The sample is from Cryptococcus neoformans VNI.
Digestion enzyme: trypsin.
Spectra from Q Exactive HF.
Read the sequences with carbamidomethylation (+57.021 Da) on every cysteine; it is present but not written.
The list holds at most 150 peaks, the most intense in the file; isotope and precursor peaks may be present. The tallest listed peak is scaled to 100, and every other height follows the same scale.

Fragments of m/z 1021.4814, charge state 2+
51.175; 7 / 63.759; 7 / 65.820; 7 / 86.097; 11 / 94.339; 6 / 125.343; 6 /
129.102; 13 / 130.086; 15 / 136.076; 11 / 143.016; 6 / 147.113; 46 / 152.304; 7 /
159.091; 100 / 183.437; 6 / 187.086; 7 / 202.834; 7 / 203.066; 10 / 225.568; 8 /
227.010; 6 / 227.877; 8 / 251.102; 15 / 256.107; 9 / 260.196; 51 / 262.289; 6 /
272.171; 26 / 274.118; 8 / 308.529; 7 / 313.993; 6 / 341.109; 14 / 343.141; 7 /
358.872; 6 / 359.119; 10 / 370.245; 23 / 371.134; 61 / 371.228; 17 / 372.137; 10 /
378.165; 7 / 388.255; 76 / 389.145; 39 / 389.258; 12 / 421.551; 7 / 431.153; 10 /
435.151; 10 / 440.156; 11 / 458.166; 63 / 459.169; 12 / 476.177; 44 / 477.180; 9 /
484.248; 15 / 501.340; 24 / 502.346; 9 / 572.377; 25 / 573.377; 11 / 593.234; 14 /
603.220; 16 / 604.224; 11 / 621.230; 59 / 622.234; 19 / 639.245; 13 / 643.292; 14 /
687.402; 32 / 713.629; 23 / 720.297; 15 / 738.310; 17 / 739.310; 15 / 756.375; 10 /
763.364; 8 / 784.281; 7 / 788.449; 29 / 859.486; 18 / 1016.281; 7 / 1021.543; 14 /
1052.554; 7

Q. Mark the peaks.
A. y1 147.113, y2 260.196, y3 388.255, y4 501.340, y5 572.377, y6 687.402, y7 788.449, y8 859.486, b2 203.066, b3 389.145, b4 476.177, b5 639.245, b6 738.310, y1-H2O 129.102, y1-NH3 130.086, y3-H2O 370.245, y3-NH3 371.228, b3-H2O 371.134, b4-H2O 458.166, b5-H2O 621.230, b6-H2O 720.297, int(SY) 251.102, int(SW-H2O) 256.107, int(SW) 274.118, int(YVD) 378.165, imm L/I 86.097, imm Y 136.076, imm W 159.091, b3-H2O isotope 372.137, y3 isotope 389.258, b4-H2O isotope 459.169, b4 isotope 477.180, y4 isotope 502.346, y5 isotope 573.377, b5-H2O isotope 622.234, b6 isotope 739.310

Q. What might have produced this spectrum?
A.
1. DSWSYVDCGLATDAIQLK (99%)

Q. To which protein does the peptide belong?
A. Phosphatidylglycerol/phosphatidylinositol transfer protein (CNAG_07442, J9VR40), residues 49 to 66.

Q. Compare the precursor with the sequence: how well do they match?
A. The calculated m/z is 1021.4804, so the error is +1.0 ppm.

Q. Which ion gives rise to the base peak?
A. The ion observed at m/z 159.091 is imm W. It represents the immonium ion of tryptophan.